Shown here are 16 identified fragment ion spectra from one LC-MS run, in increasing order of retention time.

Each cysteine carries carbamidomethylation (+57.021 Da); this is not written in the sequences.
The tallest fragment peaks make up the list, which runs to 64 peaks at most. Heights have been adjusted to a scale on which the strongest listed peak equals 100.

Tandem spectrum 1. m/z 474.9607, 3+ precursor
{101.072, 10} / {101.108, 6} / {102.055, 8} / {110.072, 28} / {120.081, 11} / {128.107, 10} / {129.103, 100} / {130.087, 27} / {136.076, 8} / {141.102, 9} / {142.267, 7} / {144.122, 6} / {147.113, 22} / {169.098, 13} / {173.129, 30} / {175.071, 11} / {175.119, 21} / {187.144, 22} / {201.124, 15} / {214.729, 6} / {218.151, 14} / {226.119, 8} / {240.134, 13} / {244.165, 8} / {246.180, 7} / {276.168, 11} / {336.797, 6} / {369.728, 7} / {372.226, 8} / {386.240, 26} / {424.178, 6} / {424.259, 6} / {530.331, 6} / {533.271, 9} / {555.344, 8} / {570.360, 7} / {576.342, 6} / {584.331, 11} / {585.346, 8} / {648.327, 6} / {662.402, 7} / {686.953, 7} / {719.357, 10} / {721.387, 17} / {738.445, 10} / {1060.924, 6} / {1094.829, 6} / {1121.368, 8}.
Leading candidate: VTIKDKPAAIPAAK (0.99)
Ions assigned:
147.113,y1
218.151,y2
386.240,y4
570.360,y6
738.445,y8
369.728,y8++
555.344,y11++
662.402,y13++
201.124,b2
129.103,y1-H2O
130.087,y1-NH3
173.129,a2
240.134,internal PAA
372.226,internal KDK
101.108,imm. K

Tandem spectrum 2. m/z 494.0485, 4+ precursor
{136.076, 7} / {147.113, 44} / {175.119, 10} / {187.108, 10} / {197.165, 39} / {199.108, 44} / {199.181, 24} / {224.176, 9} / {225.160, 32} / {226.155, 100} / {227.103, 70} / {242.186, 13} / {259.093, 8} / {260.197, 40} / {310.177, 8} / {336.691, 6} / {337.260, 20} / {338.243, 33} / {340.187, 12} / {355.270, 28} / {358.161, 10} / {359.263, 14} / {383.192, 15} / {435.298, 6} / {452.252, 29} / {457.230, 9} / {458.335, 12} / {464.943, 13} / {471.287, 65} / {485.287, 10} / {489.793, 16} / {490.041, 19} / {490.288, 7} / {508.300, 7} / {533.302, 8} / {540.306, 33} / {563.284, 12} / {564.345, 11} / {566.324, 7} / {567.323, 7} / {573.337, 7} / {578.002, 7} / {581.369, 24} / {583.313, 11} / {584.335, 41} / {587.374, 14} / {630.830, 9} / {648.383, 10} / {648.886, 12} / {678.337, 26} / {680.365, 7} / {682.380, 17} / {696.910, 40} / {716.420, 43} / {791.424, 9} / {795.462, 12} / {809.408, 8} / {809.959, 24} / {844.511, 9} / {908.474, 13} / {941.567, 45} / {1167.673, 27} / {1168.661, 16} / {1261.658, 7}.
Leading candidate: KLLPEPKPEPKEEVVLK (0.99)
Ions assigned:
147.113,y1
260.197,y2
359.263,y3
458.335,y4
587.374,y5
716.420,y6
844.511,y7
941.567,y8
471.287,y8++
1167.673,y10
584.335,y10++
648.383,y11++
696.910,y12++
464.943,y12+++
809.959,y14++
540.306,y14+++
578.002,y15+++
242.186,b2
355.270,b3
581.369,b5
224.176,b2-H2O
225.160,b2-NH3
337.260,b3-H2O
338.243,b3-NH3
435.298,b4-NH3
564.345,b5-NH3
508.300,b9-NH3++
489.793,p-NH3++++
199.108,internal PE-CO
226.155,internal PK
227.103,internal PE
259.093,internal EE
340.187,internal LPE
358.161,internal EEV
452.252,internal PEPK
457.230,internal EEVV
583.313,internal PKEEV
682.380,internal PKEEVV
490.041,p-NH3++++ 13C
490.288,p-NH3++++ 13C2
648.886,y11++ 13C

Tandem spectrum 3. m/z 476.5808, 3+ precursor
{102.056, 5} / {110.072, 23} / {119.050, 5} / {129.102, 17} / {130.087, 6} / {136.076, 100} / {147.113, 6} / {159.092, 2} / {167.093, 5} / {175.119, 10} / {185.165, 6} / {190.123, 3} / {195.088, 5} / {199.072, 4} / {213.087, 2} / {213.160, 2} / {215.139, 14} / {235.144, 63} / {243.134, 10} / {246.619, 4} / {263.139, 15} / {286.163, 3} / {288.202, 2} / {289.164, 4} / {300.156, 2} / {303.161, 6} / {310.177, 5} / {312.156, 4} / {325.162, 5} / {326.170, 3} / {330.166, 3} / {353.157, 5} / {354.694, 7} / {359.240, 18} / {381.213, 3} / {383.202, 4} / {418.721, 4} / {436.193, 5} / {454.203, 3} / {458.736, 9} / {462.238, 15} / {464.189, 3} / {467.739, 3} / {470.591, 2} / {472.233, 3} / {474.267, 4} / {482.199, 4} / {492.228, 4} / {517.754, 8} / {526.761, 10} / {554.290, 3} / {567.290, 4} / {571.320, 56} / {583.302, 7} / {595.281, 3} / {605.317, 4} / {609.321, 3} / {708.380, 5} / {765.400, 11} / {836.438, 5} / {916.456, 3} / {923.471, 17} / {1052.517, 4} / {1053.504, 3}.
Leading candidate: YVIESAGHPDLAR (0.99)
Ions assigned:
175.119,y1
359.240,y3
474.267,y4
571.320,y5
286.163,y5++
708.380,y6
354.694,y6++
765.400,y7
383.202,y7++
836.438,y8
418.721,y8++
923.471,y9
462.238,y9++
1052.517,y10
526.761,y10++
583.302,y11++
263.139,b2
554.290,y5-NH3
517.754,y10-H2O++
235.144,a2
167.093,internal GH-CO
185.165,internal VI-CO
195.088,internal GH
213.087,internal PD
213.160,internal VI
215.139,internal IE-CO
243.134,internal IE
300.156,internal DLA
312.156,internal IES-H2O
326.170,internal PDL
330.166,internal IES
353.157,internal SAGH
102.056,imm. E
110.072,imm. H
136.076,imm. Y

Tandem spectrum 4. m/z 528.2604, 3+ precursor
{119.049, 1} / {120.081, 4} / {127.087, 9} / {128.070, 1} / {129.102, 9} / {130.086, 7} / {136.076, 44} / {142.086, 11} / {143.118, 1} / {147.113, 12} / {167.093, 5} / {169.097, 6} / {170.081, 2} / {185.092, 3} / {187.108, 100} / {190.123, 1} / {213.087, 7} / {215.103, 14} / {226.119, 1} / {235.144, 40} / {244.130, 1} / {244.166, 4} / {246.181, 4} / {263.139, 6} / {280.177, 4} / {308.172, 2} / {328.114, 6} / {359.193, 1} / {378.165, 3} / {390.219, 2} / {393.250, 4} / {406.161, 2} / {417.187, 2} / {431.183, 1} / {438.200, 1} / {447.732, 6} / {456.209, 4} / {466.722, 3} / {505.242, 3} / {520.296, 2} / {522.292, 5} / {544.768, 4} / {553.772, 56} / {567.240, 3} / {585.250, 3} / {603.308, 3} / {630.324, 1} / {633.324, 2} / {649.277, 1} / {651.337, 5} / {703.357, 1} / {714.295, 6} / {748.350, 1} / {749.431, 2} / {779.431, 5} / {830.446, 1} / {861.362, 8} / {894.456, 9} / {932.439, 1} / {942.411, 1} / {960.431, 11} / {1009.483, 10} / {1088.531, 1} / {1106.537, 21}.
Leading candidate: DVYVPDDKEEFVK (0.99)
Ions assigned:
147.113,y1
246.181,y2
393.250,y3
522.292,y4
651.337,y5
779.431,y6
390.219,y6++
894.456,y7
447.732,y7++
1009.483,y8
505.242,y8++
1106.537,y9
553.772,y9++
603.308,y10++
215.103,b2
378.165,b3
932.439,b8
466.722,b8++
129.102,y1-H2O
130.086,y1-NH3
633.324,y5-H2O
1088.531,y9-H2O
544.768,y9-H2O++
187.108,a2
185.092,internal PD-CO
213.087,internal PD
235.144,internal VY-CO
244.130,internal DK
263.139,internal VY
328.114,internal PDD
406.161,internal EEF
456.209,internal PDDK
585.250,internal PDDKE
714.295,internal PDDKEE
120.081,imm. F
136.076,imm. Y

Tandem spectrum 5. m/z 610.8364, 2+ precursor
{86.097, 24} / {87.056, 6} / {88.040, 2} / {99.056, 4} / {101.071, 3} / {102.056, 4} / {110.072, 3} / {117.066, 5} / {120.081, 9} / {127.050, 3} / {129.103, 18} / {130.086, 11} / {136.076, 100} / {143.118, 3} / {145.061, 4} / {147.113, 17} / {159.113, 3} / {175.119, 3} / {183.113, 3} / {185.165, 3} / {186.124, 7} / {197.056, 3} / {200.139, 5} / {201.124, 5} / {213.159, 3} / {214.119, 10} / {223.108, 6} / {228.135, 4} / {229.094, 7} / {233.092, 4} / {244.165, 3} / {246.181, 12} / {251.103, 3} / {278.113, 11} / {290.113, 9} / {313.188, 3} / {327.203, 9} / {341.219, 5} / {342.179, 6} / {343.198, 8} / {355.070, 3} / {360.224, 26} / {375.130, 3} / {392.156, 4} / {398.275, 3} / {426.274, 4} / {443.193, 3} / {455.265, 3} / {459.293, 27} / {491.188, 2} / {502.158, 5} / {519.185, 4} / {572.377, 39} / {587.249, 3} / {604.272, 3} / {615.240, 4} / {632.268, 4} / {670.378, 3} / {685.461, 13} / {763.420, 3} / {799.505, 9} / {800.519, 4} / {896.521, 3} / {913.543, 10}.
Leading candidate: GSYNNIIVNVK (0.99)
Ions assigned:
147.113,y1
246.181,y2
360.224,y3
459.293,y4
572.377,y5
685.461,y6
799.505,y7
913.543,y8
145.061,b2
129.103,y1-H2O
130.086,y1-NH3
343.198,y3-NH3
896.521,y8-NH3
127.050,b2-H2O
290.113,b3-H2O
519.185,b5-NH3
632.268,b6-NH3
117.066,a2
185.165,internal IV-CO
186.124,internal VN-CO
200.139,internal NI-CO
213.159,internal IV
214.119,internal VN
223.108,internal SY-CO
228.135,internal NI
229.094,internal NN
233.092,internal SY-H2O
251.103,internal SY
278.113,internal YN
313.188,internal VNV
327.203,internal IVN
341.219,internal NII
342.179,internal NNI
392.156,internal YNN
426.274,internal IVNV
455.265,internal NNII
86.097,imm. L/I
87.056,imm. N
136.076,imm. Y

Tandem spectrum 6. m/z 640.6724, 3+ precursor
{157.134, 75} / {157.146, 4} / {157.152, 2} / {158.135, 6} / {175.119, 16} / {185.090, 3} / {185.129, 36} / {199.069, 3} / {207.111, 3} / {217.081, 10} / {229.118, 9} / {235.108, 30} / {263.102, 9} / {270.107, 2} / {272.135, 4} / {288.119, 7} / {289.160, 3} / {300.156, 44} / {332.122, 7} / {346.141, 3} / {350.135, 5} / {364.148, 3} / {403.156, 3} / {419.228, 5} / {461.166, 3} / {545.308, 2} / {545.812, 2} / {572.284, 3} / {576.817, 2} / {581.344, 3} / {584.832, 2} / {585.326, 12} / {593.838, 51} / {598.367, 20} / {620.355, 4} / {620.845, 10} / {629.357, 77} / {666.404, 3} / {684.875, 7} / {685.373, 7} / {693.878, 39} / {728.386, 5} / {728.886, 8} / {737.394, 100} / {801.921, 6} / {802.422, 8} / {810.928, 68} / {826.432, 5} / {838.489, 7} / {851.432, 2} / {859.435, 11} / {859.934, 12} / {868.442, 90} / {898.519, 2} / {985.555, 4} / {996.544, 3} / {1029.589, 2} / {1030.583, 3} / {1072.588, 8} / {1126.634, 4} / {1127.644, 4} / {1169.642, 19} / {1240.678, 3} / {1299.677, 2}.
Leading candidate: ALDFSEAPSFTRPLVNR (0.99)
Ions assigned:
175.119,y1
289.160,y2
598.367,y5
545.308,y9++
593.838,y10++
629.357,y11++
693.878,y12++
737.394,y13++
810.928,y14++
868.442,y15++
185.129,b2
300.156,b3
272.135,y2-NH3
581.344,y5-NH3
838.489,y7-NH3
985.555,y8-NH3
1072.588,y9-NH3
1169.642,y10-NH3
584.832,y10-H2O++
585.326,y10-NH3++
1240.678,y11-NH3
620.355,y11-H2O++
620.845,y11-NH3++
684.875,y12-H2O++
728.386,y13-H2O++
728.886,y13-NH3++
801.921,y14-H2O++
802.422,y14-NH3++
859.435,y15-H2O++
859.934,y15-NH3++
157.134,a2
185.090,internal PS
199.069,internal SE-H2O
207.111,internal FS-CO
217.081,internal SE
229.118,internal LD
235.108,internal FS
263.102,internal DF
270.107,internal SEA-H2O
288.119,internal SEA
332.122,internal DFS-H2O
346.141,internal FSE-H2O
350.135,internal DFS
364.148,internal FSE
158.135,a2 13C
545.812,y9++ 13C
685.373,y12-H2O++ 13C

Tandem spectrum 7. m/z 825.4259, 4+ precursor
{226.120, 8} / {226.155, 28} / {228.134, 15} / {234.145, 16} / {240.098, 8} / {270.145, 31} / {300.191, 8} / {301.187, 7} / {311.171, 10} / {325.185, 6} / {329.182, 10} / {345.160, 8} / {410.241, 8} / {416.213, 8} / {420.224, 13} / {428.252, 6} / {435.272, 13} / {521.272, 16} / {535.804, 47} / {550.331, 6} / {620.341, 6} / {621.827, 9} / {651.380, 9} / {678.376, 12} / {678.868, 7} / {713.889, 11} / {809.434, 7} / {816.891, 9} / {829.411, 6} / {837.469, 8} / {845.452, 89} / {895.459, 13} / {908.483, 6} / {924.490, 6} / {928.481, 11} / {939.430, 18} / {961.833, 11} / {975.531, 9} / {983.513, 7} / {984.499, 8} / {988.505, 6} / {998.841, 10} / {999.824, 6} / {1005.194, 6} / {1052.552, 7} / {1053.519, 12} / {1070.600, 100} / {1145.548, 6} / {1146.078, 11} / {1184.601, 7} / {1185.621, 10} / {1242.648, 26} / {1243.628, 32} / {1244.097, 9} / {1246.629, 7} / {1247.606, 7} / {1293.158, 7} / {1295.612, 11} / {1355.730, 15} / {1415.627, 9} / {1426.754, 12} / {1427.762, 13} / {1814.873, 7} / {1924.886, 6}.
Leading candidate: TSVQTVVVGHSVEFECLALGDPKPQVTWSK (0.90)
Ions assigned:
234.145,y2
420.224,y3
521.272,y4
620.341,y5
845.452,y7
325.185,y8+++
1070.600,y9
535.804,y9++
1185.621,y10
1242.648,y11
621.827,y11++
1355.730,y12
678.376,y12++
713.889,y13++
988.505,y17++
1146.078,y20++
961.833,y26+++
416.213,b4
270.145,b3-H2O
226.120,internal PQ
226.155,internal PK
228.134,internal VQ
300.191,internal TVV
311.171,internal VQT-H2O
329.182,internal VQT
345.160,internal CLA
428.252,internal VQTV
651.380,internal PKPQVT

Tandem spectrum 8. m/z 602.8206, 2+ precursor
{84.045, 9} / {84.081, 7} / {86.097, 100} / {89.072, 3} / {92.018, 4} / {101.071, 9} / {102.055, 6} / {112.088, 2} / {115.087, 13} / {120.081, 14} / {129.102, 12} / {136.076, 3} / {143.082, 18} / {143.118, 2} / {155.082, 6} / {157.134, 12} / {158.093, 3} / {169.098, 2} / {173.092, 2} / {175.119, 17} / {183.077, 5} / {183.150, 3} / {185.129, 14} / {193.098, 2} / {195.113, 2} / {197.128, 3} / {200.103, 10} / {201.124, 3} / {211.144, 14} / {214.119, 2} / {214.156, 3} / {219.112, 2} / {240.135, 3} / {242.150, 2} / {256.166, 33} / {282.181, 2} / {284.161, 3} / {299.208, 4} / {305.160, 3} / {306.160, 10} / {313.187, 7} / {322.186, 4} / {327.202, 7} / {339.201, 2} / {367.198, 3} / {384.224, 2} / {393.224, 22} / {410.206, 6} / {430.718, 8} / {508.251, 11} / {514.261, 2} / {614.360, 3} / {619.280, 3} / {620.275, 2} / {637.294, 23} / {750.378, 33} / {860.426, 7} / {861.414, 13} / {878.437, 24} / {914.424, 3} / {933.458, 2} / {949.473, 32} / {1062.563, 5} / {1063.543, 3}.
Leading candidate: AALAQLEDAFR (0.99)
Ions assigned:
175.119,y1
322.186,y2
393.224,y3
508.251,y4
637.294,y5
750.378,y6
878.437,y7
949.473,y8
1062.563,y9
143.082,b2
256.166,b3
327.202,b4
158.093,y1-NH3
305.160,y2-NH3
619.280,y5-H2O
860.426,y7-H2O
861.414,y7-NH3
430.718,y7-H2O++
115.087,a2
299.208,a4
157.134,internal AL-CO
185.129,internal AL
200.103,internal AQ
214.156,internal QL-CO
219.112,internal AF
242.150,internal QL
313.187,internal LAQ
384.224,internal ALAQ
84.045,imm. E-H2O
86.097,imm. L/I
101.071,imm. Q
102.055,imm. E
112.088,imm. R-NH3
120.081,imm. F

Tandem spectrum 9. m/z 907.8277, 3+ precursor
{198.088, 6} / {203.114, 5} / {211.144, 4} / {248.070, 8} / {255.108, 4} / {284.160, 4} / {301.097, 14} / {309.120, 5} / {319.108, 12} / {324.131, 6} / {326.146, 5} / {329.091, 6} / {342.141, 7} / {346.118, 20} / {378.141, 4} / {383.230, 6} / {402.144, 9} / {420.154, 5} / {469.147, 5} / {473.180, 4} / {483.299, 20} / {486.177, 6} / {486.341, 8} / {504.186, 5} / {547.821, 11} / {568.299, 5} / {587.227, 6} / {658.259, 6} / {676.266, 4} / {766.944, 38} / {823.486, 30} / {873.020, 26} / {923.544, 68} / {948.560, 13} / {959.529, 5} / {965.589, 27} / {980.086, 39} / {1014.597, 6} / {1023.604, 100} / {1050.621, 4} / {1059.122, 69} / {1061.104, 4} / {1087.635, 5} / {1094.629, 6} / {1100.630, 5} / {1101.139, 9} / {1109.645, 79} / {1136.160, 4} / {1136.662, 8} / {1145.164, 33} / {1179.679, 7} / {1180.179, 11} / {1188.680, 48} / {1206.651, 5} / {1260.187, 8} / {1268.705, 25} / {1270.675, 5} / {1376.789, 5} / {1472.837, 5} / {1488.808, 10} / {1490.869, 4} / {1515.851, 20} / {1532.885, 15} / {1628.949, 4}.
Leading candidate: GQCSATASLTVLPLVEEPPREVVLR (0.99)
Ions assigned:
486.341,y4
965.589,y8
483.299,y8++
1094.629,y9
547.821,y9++
1532.885,y13
766.944,y13++
823.486,y14++
873.020,y15++
923.544,y16++
980.086,y17++
1023.604,y18++
1059.122,y19++
1109.645,y20++
1145.164,y21++
1188.680,y22++
1268.705,y23++
346.118,b3
504.186,b5
948.560,y8-NH3
1206.651,y10-NH3
1515.851,y13-NH3
1628.949,y14-NH3
1014.597,y18-H2O++
1100.630,y20-H2O++
1101.139,y20-NH3++
1136.160,y21-H2O++
1179.679,y22-H2O++
1260.187,y23-NH3++
329.091,b3-NH3
486.177,b5-H2O
587.227,b6-H2O
658.259,b7-H2O
211.144,internal LP
248.070,internal CS
301.097,internal CSA-H2O
319.108,internal CSA
420.154,internal CSAT
568.299,internal PLVEE
1136.662,y21-H2O++ 13C
1180.179,y22-H2O++ 13C

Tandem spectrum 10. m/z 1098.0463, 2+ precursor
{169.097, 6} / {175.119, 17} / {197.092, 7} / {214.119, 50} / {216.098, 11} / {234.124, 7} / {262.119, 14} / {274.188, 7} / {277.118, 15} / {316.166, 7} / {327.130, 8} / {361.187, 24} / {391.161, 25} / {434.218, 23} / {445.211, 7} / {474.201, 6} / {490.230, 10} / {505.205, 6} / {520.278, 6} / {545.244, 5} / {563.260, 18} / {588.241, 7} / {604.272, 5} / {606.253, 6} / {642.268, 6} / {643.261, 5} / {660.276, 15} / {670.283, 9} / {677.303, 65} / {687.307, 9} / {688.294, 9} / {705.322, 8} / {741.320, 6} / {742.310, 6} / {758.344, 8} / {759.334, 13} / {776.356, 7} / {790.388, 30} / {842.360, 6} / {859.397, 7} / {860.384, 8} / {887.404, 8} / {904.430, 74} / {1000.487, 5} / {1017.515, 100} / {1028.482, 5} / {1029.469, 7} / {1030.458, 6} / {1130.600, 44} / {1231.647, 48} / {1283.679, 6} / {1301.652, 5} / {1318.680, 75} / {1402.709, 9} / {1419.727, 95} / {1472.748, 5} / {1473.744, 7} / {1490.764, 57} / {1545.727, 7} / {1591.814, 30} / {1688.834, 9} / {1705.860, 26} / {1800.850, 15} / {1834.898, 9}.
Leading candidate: VNFENTATSTILNINECVR (0.99)
Ions assigned:
175.119,y1
274.188,y2
434.218,y3
563.260,y4
677.303,y5
790.388,y6
904.430,y7
1017.515,y8
1130.600,y9
1231.647,y10
1318.680,y11
1419.727,y12
1490.764,y13
1591.814,y14
1705.860,y15
1834.898,y16
214.119,b2
361.187,b3
490.230,b4
604.272,b5
705.322,b6
776.356,b7
660.276,y5-NH3
887.404,y7-NH3
1000.487,y8-NH3
1301.652,y11-NH3
1402.709,y12-NH3
1472.748,y13-H2O
1473.744,y13-NH3
1688.834,y15-NH3
197.092,b2-NH3
687.307,b6-H2O
688.294,b6-NH3
758.344,b7-H2O
759.334,b7-NH3
859.397,b8-H2O
860.384,b8-NH3
216.098,internal NT
234.124,internal NF-CO
262.119,internal NF
277.118,internal FE
391.161,internal NFE
505.205,internal NFEN

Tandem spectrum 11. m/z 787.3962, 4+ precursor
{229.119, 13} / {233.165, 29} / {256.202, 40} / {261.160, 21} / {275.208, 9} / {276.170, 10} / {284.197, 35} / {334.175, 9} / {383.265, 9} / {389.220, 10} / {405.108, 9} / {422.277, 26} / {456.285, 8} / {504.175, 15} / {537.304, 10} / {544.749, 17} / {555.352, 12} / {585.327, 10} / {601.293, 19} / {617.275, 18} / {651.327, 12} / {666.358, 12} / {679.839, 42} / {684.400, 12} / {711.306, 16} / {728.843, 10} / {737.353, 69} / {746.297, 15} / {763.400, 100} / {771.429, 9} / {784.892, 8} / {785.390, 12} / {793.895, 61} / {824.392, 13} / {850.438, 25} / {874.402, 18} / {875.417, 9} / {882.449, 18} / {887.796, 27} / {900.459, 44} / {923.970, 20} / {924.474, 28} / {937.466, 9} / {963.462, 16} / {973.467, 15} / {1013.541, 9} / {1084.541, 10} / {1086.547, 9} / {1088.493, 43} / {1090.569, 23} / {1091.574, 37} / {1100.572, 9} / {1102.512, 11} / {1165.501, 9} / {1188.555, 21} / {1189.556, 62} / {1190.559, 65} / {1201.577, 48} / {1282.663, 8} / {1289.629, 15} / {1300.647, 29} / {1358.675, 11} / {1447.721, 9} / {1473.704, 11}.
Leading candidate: VDCEIEKVDLVFLLDGSNSIHPEDFKK (0.99)
Ions assigned:
275.208,y2
422.277,y3
537.304,y4
763.400,y6
900.459,y7
1013.541,y8
1100.572,y9
651.327,y11++
1358.675,y12
679.839,y12++
1473.704,y13
737.353,y13++
793.895,y14++
850.438,y15++
923.970,y16++
504.175,b4
746.297,b6
874.402,b7
973.467,b8
1088.493,b9
544.749,b9++
1201.577,b10
601.293,b10++
1300.647,b11
1447.721,b12
882.449,y7-H2O
728.843,y13-NH3++
784.892,y14-H2O++
785.390,y14-NH3++
229.119,internal DL
233.165,internal FL-CO
261.160,internal FL
276.170,internal FK
405.108,internal DCE
456.285,internal KVDL
924.474,y16++ 13C

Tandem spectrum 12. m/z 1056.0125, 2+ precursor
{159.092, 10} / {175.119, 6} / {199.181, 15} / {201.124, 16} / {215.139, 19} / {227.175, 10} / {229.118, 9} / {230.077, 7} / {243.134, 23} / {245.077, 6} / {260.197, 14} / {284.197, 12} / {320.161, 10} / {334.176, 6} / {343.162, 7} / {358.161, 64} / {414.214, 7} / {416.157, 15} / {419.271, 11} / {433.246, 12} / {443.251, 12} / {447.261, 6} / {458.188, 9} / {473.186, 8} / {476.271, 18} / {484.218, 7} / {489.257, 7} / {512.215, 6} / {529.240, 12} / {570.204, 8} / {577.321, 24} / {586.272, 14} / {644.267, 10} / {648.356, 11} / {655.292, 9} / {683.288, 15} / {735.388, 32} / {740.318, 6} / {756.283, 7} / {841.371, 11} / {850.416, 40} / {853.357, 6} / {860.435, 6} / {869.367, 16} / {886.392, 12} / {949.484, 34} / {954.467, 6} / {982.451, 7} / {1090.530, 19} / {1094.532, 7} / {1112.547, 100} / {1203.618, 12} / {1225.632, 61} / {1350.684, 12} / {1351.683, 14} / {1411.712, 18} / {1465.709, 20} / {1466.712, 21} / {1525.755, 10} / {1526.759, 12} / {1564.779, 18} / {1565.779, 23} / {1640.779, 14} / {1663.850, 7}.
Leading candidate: LEDIDNWIYVDSATSEIK (0.99)
Ions assigned:
260.197,y2
476.271,y4
577.321,y5
648.356,y6
735.388,y7
850.416,y8
949.484,y9
1112.547,y10
1225.632,y11
1411.712,y12
1525.755,y13
1640.779,y14
243.134,b2
358.161,b3
586.272,b5
886.392,b7
1094.532,y10-H2O
683.288,b6-NH3
869.367,b7-NH3
982.451,b8-NH3
215.139,a2
201.124,internal DI-CO
229.118,internal DI
230.077,internal DN
245.077,internal ED
343.162,internal IDN
414.214,internal NWI
416.157,internal DNW
458.188,internal DIDN
473.186,internal EDID
529.240,internal IDNW
159.092,imm. W
1526.759,y13 13C
Likely interfering peptide: IIGYVVDFLTEENKWQR [z=2] - y1 175.119, b2 227.175, b3 284.197, b4 447.261, y3 489.257, y6 860.435, y8 1090.530, y9 1203.618, y10 1350.684, y11 1465.709, y12 1564.779, y13 1663.850

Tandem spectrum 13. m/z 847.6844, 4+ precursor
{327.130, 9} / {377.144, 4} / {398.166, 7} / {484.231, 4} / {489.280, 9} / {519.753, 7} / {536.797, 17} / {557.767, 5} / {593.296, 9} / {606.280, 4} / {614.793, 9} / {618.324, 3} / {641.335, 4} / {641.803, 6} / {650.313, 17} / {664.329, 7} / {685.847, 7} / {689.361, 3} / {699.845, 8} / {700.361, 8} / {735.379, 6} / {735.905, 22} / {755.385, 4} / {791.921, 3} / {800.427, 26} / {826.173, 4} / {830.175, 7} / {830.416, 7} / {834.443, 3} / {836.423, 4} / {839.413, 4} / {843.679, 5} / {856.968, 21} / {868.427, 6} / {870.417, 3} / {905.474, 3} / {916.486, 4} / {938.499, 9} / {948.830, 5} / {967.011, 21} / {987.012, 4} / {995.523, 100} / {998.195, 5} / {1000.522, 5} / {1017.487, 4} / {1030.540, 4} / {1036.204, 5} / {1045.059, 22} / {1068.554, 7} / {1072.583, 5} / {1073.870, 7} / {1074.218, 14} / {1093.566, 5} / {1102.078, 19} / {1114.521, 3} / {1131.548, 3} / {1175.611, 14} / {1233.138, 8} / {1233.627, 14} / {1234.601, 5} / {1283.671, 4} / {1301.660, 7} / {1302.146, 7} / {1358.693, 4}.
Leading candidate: APNDFKLHDFNVGGYIEAVLDRNLAENISR (0.99)
Ions assigned:
489.280,y4
618.324,y5
689.361,y6
916.486,y8
1072.583,y9
536.797,y9++
735.905,y13++
800.427,y14++
856.968,y15++
938.499,y16++
967.011,y17++
995.523,y18++
1045.059,y19++
1102.078,y20++
1175.611,y21++
1233.138,y22++
1301.660,y23++
1073.870,y28+++
398.166,b4
519.753,b9++
593.296,b10++
650.313,b11++
699.845,b12++
1283.671,y11-NH3
791.921,y14-NH3++
987.012,y18-NH3++
1093.566,y20-NH3++
905.474,b8-H2O
641.803,b11-NH3++
327.130,internal PND
377.144,internal NDF

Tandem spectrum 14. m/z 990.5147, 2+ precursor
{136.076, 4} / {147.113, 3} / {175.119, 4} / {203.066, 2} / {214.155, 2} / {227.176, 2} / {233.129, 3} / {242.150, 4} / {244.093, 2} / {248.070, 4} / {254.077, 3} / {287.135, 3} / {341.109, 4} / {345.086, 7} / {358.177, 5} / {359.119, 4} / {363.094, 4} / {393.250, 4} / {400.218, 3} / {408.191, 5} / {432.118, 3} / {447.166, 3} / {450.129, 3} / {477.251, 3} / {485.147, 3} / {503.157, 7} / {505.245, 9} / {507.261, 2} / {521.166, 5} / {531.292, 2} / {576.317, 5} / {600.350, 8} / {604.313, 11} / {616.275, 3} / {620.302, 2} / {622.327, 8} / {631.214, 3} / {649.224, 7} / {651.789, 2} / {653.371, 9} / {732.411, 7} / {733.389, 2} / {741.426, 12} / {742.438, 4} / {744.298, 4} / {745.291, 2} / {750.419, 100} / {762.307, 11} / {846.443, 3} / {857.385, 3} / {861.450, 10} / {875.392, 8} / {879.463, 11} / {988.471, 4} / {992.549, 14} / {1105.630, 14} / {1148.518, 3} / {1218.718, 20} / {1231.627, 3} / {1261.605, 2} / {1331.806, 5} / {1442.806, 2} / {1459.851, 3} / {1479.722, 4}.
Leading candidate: DSCSAQILILEPPYFVK (0.99)
Ions assigned:
147.113,y1
393.250,y3
653.371,y5
750.419,y6
879.463,y7
992.549,y8
1105.630,y9
1218.718,y10
1331.806,y11
1459.851,y12
203.066,b2
363.094,b3
450.129,b4
521.166,b5
649.224,b6
762.307,b7
875.392,b8
988.471,b9
733.389,y6-NH3
861.450,y7-H2O
345.086,b3-H2O
432.118,b4-H2O
503.157,b5-H2O
631.214,b6-H2O
744.298,b7-H2O
857.385,b8-H2O
214.155,internal QI-CO
227.176,internal IL
242.150,internal QI
248.070,internal SC
287.135,internal SAQ
358.177,internal PPY
400.218,internal SAQI
408.191,internal PYF
447.166,internal CSAQ
505.245,internal PPYF
507.261,internal PYFV
604.313,internal PPYFV
136.076,imm. Y

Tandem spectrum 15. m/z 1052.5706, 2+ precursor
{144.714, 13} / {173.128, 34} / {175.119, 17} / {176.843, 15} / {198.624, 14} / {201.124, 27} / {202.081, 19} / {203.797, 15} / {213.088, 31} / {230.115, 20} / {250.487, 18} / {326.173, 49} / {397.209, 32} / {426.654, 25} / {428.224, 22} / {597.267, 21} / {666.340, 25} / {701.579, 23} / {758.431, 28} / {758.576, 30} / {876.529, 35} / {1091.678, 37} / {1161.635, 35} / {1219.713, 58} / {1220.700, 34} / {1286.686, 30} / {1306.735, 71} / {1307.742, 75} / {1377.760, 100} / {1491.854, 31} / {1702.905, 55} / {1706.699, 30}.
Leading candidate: SLSNPDIASETLTLLNFLR (0.90)
Ions assigned:
175.119,y1
876.529,y7
1219.713,y10
1306.735,y11
1377.760,y12
1702.905,y15
201.124,b2
173.128,a2
326.173,internal PDI
397.209,internal PDIA
1307.742,y11 13C

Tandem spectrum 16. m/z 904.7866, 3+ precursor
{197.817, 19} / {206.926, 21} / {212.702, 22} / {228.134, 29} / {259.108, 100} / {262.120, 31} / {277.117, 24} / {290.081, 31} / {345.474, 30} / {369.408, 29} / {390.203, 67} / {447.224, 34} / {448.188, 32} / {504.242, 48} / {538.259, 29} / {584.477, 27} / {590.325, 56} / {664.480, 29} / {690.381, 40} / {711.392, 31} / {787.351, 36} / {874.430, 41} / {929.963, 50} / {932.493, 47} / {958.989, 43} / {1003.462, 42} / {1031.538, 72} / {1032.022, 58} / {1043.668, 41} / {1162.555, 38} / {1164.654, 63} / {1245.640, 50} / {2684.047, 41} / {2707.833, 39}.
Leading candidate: [Acetyl]-SFLGGFFGPICEIDVVLNDGETRK (0.90)
Ions assigned:
590.325,y5
932.493,y8
1031.538,y9
1245.640,y11
277.117,b2
390.203,b3
447.224,b4
504.242,b5
259.108,b2-H2O
228.134,internal LGG
262.120,internal GGF

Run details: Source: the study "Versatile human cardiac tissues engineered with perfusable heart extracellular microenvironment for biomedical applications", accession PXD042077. Species sampled: Sus scrofa domesticus. The protease here was trypsin. Instrument used: Q Exactive HF. Fragmentation used: HCD.